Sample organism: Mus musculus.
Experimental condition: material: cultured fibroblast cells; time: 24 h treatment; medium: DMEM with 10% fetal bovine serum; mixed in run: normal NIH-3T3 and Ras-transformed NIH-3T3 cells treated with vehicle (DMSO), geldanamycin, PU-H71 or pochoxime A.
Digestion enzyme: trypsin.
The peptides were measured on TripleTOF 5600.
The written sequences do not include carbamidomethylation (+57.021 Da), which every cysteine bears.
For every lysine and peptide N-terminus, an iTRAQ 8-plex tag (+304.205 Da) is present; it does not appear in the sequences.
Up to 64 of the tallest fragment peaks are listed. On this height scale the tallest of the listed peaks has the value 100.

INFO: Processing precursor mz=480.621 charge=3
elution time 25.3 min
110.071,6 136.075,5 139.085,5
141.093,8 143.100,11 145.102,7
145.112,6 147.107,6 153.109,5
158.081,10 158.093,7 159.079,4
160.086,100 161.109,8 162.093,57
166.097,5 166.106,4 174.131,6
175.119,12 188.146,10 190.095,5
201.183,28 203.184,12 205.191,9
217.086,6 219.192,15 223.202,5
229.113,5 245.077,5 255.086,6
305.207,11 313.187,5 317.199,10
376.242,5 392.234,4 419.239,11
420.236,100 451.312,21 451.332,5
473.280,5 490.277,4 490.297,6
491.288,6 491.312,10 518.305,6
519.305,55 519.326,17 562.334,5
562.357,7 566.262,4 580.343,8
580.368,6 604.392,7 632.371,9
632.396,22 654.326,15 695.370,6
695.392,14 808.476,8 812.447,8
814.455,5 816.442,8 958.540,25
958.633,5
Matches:
#1 DVILDEK, 99%
Monoisotopic mass: 1438.8493 Da | Share of listed intensity explained: 30% | Backbone bonds with an ion: 6 of 6 | Protein: Myoferlin (Myof, Q69ZN7) | Organism: Mus musculus | Measured neutral mass: 1438.841 Da
Fragment ions:
- 420.236: b1
- 451.312: y1
- 491.312: a2
- 519.305: b2
- 562.357: y2-H2O
- 580.368: y2
- 604.392: a3
- 632.396: b3
- 695.392: y3
- 808.476: y4